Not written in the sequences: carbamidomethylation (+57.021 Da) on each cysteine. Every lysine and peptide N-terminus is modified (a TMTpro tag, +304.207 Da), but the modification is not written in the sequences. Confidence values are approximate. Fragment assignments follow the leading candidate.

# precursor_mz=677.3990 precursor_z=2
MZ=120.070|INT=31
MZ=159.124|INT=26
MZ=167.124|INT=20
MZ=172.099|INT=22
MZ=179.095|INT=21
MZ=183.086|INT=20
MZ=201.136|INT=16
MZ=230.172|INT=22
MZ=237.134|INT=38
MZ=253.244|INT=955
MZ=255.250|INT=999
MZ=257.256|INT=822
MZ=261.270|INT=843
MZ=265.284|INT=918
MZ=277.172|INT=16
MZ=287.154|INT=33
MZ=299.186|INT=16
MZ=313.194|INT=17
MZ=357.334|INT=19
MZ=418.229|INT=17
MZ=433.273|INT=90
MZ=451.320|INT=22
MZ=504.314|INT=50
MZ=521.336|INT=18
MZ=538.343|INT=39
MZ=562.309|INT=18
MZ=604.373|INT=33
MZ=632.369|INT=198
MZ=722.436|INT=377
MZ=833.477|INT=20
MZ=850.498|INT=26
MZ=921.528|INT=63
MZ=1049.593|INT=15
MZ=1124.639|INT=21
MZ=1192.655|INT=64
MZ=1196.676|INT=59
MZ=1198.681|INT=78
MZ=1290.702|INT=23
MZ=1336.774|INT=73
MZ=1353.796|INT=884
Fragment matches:
y1	451.32
y4	722.44
y5	850.50
y6	921.53
b1	433.27
b2	504.31
b3	632.37
y5-NH3	833.48
a3	604.37
precursor	1353.80
Proposed peptide: QAQPSSK
Probability: 90%
Modifications: only the fixed ones; Monoisotopic mass: 1352.7909 Da; Bond coverage: 4 of 6; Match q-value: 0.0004; Measured neutral mass: 1352.783 Da

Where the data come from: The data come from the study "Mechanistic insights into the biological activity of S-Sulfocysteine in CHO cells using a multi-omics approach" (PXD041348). Source organism: Cricetulus griseus. Recorded for this sample: run type: fraction series; strain: CHO-K1 GS; material: cells; extract: tryptic peptides, high pH reversed-phase fraction; fraction: fraction 3. Digest: trypsin. Tandem mass spectra were obtained on timsTOF Pro.